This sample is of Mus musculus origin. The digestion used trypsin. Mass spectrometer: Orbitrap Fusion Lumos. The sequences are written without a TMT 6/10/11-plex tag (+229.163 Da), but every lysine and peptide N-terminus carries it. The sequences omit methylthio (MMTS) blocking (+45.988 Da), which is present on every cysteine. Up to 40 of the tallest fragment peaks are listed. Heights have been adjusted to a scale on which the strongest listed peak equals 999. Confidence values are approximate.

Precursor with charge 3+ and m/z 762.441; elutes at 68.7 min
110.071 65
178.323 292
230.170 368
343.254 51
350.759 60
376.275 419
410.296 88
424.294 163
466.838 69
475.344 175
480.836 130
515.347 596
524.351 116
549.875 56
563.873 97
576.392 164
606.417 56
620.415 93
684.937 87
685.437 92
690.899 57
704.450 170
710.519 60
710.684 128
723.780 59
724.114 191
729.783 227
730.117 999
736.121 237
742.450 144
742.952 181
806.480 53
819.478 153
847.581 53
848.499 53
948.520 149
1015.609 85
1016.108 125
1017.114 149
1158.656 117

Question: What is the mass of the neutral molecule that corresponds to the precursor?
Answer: Multiplying (m/z − 1.00728) by 3 gives a neutral mass of 2284.301 Da.

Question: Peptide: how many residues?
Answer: A total of 13 residues.

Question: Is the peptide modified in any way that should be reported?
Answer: Yes. Modification(s): phosphorylation on S5.

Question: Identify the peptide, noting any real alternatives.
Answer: LKFIS(+79.97)PLEDQTVK [confident, 99%]

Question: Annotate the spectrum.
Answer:
mz,ion
376.28,y1
475.34,y2
576.39,y3
704.45,y4
819.48,y5
948.52,y6
1158.66,y8
343.25,b1
350.76,b2^2
847.58,b3
424.29,b3^2
480.84,b4^2
515.35,b5-H3PO4^2
563.87,b6-H3PO4^2
620.42,b7-H3PO4^2
684.94,b8-H3PO4^2
742.45,b9-H3PO4^2
806.48,b10-H3PO4^2
729.78,precursor-H3PO4^3
230.17,intact tag
685.44,b8-H3PO4^2 13C
742.95,b9-H3PO4^2 13C

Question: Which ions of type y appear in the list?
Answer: y1, y2, y3, y4, y5, y6 and y8.

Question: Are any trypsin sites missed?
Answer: Cleavage did not occur after K2; the total is 1.

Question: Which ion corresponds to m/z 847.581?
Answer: m/z 847.581 = b3; the first 3 residues (LKF), charge 1+.